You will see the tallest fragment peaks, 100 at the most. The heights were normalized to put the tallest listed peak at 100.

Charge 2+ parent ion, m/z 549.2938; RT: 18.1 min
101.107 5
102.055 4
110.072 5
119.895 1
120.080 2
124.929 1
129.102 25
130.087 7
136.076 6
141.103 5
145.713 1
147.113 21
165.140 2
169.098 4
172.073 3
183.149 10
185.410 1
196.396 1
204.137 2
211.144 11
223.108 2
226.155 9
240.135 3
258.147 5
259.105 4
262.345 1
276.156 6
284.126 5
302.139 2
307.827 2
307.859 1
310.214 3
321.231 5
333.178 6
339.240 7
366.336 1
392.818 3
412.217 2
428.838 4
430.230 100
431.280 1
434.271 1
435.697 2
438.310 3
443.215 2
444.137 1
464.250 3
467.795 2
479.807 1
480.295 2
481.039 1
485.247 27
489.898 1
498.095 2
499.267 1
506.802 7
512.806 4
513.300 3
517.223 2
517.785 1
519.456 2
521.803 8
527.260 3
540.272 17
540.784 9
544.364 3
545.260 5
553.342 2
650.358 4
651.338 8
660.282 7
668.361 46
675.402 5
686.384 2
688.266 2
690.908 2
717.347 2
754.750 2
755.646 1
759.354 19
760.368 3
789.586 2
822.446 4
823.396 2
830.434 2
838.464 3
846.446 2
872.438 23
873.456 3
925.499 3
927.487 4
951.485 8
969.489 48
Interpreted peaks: y1 +K 147.11 | y2 +E 276.16 | y3 +G 333.18 | y4 +P 430.23 | y5 +D 545.26 | y6 +D 660.28 | y7 +V 759.35 | y8 +L 872.44 | y9 +P 969.49 | y9²⁺ 485.25 | b2 +KP 226.16 | b3 +L 339.24 | b4 +V 438.31 | b5 +D 553.34 | b6 +D 668.36 | b8 +PG 822.45 | b9 +E 951.49 | y1-H2O 129.10 | y1-NH3 130.09 | y2-H2O 258.15 | y4-H2O 412.22 | b3-H2O 321.23 | b6-H2O 650.36 | b6-NH3 651.34 | a1 101.11 | parent-NH3²⁺ 540.78 | int. PL-CO 183.15 | int. PL 211.14 | int. PGE 284.13 | int. PLV 310.21 | int. LVDD 443.22 | immonium E 102.06
Ranked matches:
1. KPLVDDPGEK 99%
Modifications: none
Chemical formula: C48H80N12O17
Explained intensity: 73%
Cleavages seen: 9 of 9
Observed mass: 1096.573 Da

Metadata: The analysed material came from Homo sapiens. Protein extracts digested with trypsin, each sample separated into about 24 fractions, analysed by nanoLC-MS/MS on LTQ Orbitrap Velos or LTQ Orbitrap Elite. The protease used was trypsin. For these spectra the fragmentation method was HCD.